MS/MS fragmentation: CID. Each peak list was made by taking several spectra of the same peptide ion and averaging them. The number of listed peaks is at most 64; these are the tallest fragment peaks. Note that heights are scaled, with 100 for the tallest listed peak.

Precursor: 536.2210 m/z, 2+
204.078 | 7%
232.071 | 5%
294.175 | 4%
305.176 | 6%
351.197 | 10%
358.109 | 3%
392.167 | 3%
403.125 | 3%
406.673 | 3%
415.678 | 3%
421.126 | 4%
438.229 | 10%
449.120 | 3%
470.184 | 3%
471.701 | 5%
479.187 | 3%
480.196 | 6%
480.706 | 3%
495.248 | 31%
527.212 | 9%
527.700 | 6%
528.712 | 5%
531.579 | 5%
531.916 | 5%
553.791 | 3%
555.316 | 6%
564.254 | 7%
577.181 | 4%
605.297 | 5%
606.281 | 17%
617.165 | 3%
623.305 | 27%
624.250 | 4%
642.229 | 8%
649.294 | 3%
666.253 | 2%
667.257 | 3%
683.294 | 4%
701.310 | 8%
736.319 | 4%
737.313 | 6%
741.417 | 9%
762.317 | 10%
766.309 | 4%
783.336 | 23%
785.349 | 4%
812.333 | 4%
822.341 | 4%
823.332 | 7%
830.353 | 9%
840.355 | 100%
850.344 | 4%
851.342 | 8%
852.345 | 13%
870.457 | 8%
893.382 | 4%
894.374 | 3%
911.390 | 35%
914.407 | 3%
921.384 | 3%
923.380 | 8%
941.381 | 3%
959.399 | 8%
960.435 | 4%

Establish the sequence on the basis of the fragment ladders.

The precursor sits at m/z 536.2210 with charge 2+, so the neutral mass is 1070.427 Da.

Reading the y ions from the C-terminus, with water plus a proton (19.018) as the start:
y2 294.175: +275.157 = a gap that may be F + K (this step gives no order)
y3 351.197: +57.022 = G
y4 438.229: +87.032 = S
y5 495.248: +57.019 = G
y6 623.305: +128.057 = Q
y? 783.336: +160.031 = a gap that may be C + G (this step gives no order)
y? 840.355: +57.019 = G
y? 911.390: +71.035 = A
Taking the last y ion from MH+ leaves 160.04 = a gap that may be C + G (this step gives no order)

b ions read from the N-terminal end; the starting point is a proton (1.007):
b2 232.071: +231.064 = a gap that may be C + Q (this step gives no order)
b4 449.120: +217.049 = a gap that may be C + N (this step gives no order)
b5 577.181: +128.061 = Q

These steps get as far as (160.04 Da)AG(160.031 Da)QGSG(275.157 Da), leaving the gaps open.

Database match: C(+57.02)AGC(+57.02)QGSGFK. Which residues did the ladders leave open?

160.04: C(+57.02), 160.031 by calculation
160.031: C(+57.02), 160.031 by calculation
275.157: FK, 275.163 by calculation
Calculated mass 1070.427 Da; observed 1070.427 Da.

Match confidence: secure, 99%
Interpreted peaks:
294.175 y2
351.197 y3
438.229 y4
495.248 y5
623.305 y6
783.336 y7
392.167 y7^2
840.355 y8
911.390 y9
232.071 b2
449.120 b4
577.181 b5
605.297 y6-H2O
606.281 y6-NH3
766.309 y7-NH3
822.341 y8-H2O
823.332 y8-NH3
893.382 y9-H2O
894.374 y9-NH3
617.165 b6-NH3
204.078 a2
421.126 a4
527.212 precursor-H2O^2
527.700 precursor-NH3^2